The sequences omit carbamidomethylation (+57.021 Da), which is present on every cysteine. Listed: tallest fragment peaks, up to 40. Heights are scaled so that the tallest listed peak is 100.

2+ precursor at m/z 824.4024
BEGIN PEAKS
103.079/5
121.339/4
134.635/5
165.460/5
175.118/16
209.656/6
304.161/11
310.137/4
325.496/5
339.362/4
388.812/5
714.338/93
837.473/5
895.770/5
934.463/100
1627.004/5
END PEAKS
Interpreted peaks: 175.118: y(1) +R | 304.161: y(2) +E | 714.338: y(6) | 934.463: b(8)
Peptide: AVVYRETDPSPEER
Assignment confidence: 60%
Alternative assignments: another sequence or form (40%)
Precursor neutral mass: 1646.790 Da

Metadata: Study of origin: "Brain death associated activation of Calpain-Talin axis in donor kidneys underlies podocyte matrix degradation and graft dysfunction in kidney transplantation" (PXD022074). This one is from Homo sapiens. Sample details: run type: fraction series; material: kidney cortex biopsy, pooled; fraction: gel slice 08. Proteins were subjected to digestion with trypsin. Note that the instrument was Q Exactive HF.